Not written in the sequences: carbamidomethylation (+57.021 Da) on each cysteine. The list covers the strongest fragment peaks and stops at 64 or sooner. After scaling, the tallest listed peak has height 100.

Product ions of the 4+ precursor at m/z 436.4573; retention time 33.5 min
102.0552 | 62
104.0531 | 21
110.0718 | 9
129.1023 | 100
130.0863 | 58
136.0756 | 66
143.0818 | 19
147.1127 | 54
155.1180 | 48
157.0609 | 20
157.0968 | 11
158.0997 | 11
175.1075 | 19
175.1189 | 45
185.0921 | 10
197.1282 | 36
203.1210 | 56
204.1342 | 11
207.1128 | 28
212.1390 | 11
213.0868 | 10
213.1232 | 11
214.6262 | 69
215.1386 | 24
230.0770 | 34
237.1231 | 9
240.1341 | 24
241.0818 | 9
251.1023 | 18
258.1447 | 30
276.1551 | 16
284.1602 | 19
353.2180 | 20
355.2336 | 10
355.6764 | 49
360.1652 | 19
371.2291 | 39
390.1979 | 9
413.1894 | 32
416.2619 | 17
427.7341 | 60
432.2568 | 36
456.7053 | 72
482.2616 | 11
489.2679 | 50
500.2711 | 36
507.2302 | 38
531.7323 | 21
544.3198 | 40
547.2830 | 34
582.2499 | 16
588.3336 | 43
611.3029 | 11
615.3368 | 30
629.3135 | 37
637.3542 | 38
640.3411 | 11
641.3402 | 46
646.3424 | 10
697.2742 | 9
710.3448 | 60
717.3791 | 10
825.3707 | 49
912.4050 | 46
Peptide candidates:
1) KEIEETTSDYDREK | 99%
Formula: C72H115N19O31 | Monoisotopic mass: 1741.8006 Da | Cleavages seen: 12 of 13 | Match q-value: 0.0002 | Source protein: Chaperonin GroEL (groEL, B9L698)
Peak annotations: 102.06 [E immonium] | 129.10 [y1-H2O] | 130.09 [y1-NH3] | 136.08 [Y immonium] | 147.11 [y1] | 240.13 [b2-H2O] | 258.14 [b2] | 276.16 [y2] | 353.22 [b3-H2O] | 355.68 [y5++] | 371.23 [b3] | 413.19 [y6++] | 432.26 [y3] | 456.71 [y7++] | 482.26 [b4-H2O] | 500.27 [b4] | 507.23 [y8++] | 547.28 [y4] | 611.30 [b5-H2O] | 629.31 [b5] | 710.34 [y5] | 825.37 [y6] | 912.41 [y7]

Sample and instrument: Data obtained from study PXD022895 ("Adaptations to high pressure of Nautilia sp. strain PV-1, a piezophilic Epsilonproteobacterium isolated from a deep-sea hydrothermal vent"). In terms of species, the sample is from Nautilia sp. PV-1. Sample conditions: strain: PV-1; material: cells; genome: NZ_CP026530. Proteins were cut into peptides with trypsin. The experiment used Q Exactive HF as its mass spectrometer.